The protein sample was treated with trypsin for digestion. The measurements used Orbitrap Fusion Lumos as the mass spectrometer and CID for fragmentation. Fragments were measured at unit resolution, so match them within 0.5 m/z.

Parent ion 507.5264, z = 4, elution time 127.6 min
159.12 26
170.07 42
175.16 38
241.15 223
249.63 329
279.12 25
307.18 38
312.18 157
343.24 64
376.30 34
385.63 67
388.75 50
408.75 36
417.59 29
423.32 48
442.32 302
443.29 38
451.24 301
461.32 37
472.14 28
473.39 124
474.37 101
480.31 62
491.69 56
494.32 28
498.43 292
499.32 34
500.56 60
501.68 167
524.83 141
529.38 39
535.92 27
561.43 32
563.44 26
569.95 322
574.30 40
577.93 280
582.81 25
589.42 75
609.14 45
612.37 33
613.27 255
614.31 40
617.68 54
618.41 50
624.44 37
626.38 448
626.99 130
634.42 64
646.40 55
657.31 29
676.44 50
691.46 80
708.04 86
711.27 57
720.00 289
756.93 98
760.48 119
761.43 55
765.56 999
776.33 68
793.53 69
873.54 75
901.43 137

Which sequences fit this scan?
(tmt)-IVFGNIHQIYDWHR
Estimated probability: 99%

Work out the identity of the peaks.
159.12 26 immonium W
170.07 42 ?
175.16 38 y(1)
241.15 223 ?
249.63 329 y(3)++
279.12 25 ?
307.18 38 y(4)++
312.18 157 y(2)
343.24 64 b(1)
376.30 34 ?
385.63 67 ?
388.75 50 ?
408.75 36 ?
417.59 29 ?
423.32 48 ?
442.32 302 b(2)
443.29 38 b(2) M+1
451.24 301 ?
461.32 37 ?
472.14 28 ?
473.39 124 ?
474.37 101 ?
480.31 62 ?
491.69 56 ?
494.32 28 ?
498.43 292 y(3)
499.32 34 y(3) M+1
500.56 60 ?
501.68 167 ?
524.83 141 ?
529.38 39 ?
535.92 27 ?
561.43 32 ?
563.44 26 ?
569.95 322 b(8)++
574.30 40 ?
577.93 280 y(8)++
582.81 25 ?
589.42 75 b(3)
609.14 45 ?
612.37 33 ?
613.27 255 y(4)
614.31 40 y(4) M+1
617.68 54 ?
618.41 50 ?
624.44 37 ?
626.38 448 b(9)++
626.99 130 ?
634.42 64 y(9)++
646.40 55 b(4)
657.31 29 ?
676.44 50 ?
691.46 80 y(10)++
708.04 86 b(10)++
711.27 57 ?
720.00 289 y(11)++
756.93 98 ?
760.48 119 b(5)
761.43 55 b(5) M+1
765.56 999 b(11)++
776.33 68 y(5)
793.53 69 y(12)++
873.54 75 b(6)
901.43 137 ?

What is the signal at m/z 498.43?
The signal at m/z 498.43 corresponds to y(3), namely the last 3 residues (WHR), charge 1+.

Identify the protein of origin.
Triple functional domain protein (TRIO, O75962), residues 2014 to 2027.